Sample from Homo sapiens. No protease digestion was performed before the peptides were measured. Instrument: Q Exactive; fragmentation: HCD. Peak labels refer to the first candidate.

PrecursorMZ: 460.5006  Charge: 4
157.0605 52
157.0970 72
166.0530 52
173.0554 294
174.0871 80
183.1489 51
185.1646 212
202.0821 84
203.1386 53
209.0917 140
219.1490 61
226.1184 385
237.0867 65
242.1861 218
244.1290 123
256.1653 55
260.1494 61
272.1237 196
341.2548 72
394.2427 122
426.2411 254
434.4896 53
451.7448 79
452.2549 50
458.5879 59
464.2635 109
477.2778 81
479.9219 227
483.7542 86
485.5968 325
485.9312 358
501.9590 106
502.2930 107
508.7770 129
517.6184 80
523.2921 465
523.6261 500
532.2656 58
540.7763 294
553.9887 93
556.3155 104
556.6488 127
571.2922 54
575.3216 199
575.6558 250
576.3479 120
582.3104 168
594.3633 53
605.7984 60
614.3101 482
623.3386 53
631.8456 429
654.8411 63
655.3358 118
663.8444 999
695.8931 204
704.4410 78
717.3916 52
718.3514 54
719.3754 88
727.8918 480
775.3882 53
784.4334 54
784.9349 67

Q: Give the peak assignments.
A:
internal GV 157.0970
b2 173.0554
internal IK 242.1861
a3 244.1290
b3 272.1237
internal VIK 341.2548
y7-CH4SO^2+ 394.2427
y7^2+ 426.2411
y4 477.2778
y8^2+ 483.7542
y12^3+ 485.5968
y12^3+ isotope 485.9312
y9-CH4SO^2+ 508.7770
y13^3+ 523.2921
y13^3+ isotope 523.6261
y9-NH3^2+ 532.2656
y9^2+ 540.7763
y14^3+ 556.3155
y14^3+ isotope 556.6488
y15^3+ 575.3216
y15^3+ isotope 575.6558
y5 576.3479
y10-CH4SO^2+ 582.3104
b6-H2O 594.3633
y10-NH3^2+ 605.7984
y10^2+ 614.3101
y11-CH4SO^2+ 631.8456
y11-H2O^2+ 654.8411
y11-NH3^2+ 655.3358
y11^2+ 663.8444
y12-CH4SO^2+ 695.8931
y6 704.4410
y12-NH3^2+ 719.3754
y12^2+ 727.8918
y13^2+ 784.4334
y13^2+ isotope 784.9349

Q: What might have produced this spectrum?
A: DGVIKVFNDM[Oxidation]KVRKSS 99%

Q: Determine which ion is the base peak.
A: That peak, m/z 663.8444, is y11^2+: the last 11 residues (VFNDMKVRKSS), charge 2+.

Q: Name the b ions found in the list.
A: b2 and b3.